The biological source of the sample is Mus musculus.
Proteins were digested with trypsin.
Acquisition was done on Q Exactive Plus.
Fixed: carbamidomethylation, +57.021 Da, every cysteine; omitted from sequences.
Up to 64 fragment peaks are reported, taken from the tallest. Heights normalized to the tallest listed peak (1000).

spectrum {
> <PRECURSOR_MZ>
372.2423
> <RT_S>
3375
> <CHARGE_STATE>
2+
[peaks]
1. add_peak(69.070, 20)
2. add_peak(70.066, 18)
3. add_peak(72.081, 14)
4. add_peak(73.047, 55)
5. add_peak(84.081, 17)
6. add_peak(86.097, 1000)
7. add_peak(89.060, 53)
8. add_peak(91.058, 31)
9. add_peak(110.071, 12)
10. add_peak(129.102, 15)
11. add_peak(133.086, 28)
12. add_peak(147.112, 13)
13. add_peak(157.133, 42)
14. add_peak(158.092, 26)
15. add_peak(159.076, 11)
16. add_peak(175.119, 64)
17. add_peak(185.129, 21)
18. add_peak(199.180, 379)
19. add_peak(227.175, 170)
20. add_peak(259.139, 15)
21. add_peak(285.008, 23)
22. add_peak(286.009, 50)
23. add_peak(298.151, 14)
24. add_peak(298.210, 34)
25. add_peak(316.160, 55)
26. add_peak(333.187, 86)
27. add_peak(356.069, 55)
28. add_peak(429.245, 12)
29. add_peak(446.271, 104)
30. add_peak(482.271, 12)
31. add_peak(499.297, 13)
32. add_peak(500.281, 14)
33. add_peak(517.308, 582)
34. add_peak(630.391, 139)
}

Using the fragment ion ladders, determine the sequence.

Precursor m/z = 372.2423, charge = 2+, neutral mass = 742.470 Da.

y fragments, read from the C-terminus, starting with one water and one proton (19.018):
y1 175.119: +156.101 = R
y3 333.187: +158.068 = a gap consistent with A + S, or G + T
y4 446.271: +113.084 = L/I
y5 517.308: +71.037 = A
y6 630.391: +113.083 = L/I
From the last y ion up to MH+: 113.09 = L/I

b ladder (N-terminus first), start = proton (1.007):
b2 227.175: +226.168 = tentatively L/I + L/I
b3 298.210: +71.035 = A

Putting the steps together: LLAL[gap 158.068]R. This is not a full sequence. L is written for L/I.

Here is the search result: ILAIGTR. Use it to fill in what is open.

158.068 = GT (calculated 158.069)
Total: 742.470 Da calculated, 742.470 Da from the precursor.

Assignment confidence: 0.99
Ion assignments:
- imm(L/I), 86.10
- int(LA-CO), 157.13
- y1-NH3, 158.09
- int(GT), 159.08
- y1, 175.12
- int(LA), 185.13
- a2, 199.18
- b2, 227.18
- y2-NH3, 259.14
- b3, 298.21
- y3-NH3, 316.16
- y3, 333.19
- y4-NH3, 429.25
- y4, 446.27
- y5-H2O, 499.30
- y5-NH3, 500.28
- y5, 517.31
- y6, 630.39